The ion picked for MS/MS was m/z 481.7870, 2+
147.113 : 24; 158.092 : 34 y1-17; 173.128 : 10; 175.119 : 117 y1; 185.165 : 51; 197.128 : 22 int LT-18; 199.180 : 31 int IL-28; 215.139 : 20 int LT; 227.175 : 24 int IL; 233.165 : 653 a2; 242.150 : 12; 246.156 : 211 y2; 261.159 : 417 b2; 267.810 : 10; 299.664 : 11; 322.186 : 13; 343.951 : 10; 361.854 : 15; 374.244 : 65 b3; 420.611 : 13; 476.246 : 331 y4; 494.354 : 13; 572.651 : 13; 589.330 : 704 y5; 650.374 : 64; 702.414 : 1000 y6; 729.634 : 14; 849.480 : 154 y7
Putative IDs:
1. LFILTEAR: highly likely
2. LFAEKINK: less likely
The evidence is split between these peptides.
Calculated mass: 961.5597 Da; Bond coverage: 6 of 7; Neutral mass: 961.559 Da; Residues the ladder does not order: T5-E6

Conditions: Taxonomy: Mus musculus. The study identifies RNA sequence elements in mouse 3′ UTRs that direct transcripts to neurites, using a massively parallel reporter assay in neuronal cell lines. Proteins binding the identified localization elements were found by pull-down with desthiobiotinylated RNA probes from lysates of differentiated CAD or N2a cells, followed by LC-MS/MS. Conditions of this sample: material: RNA pull-down eluate from differentiated neuronal cell lysate; extract: desthiobiotinylated RNA affinity purification. Proteins were proteolysed with trypsin. The mass spectrometer used for acquisition was Q Exactive HF. Processing: isotope clusters collapsed and converted to charge 1; other peaks left as measured.